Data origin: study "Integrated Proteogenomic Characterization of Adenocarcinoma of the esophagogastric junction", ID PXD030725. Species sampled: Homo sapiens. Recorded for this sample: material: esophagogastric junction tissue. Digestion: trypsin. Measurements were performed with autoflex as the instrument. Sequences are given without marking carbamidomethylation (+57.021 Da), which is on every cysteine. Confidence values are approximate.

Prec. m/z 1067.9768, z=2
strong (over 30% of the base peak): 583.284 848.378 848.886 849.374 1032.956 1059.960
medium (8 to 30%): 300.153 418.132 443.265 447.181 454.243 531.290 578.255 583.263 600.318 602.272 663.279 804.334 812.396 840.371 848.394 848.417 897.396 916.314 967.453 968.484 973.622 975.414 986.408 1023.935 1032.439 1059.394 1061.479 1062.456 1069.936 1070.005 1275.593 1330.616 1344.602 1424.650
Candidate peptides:
- APWVEQEGPEYWEEETR (0.90)
Modified residues: none | Chemical formula: C96H131N23O33 | Matched intensity: 32% | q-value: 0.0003 | Observed mass: 2133.939 Da | Order not shown by the fragments: P2-V4, Q6-E7, P9-Y11, E13-R17
Identified fragments: y5 663.279 | y6 849.374 | y16^2 1032.439 | b4 454.243 | b5 583.284 | b7 840.371 | b8 897.396 | y15-NH3^2 975.414 | y16-NH3^2 1023.935 | internal-GPEY 447.181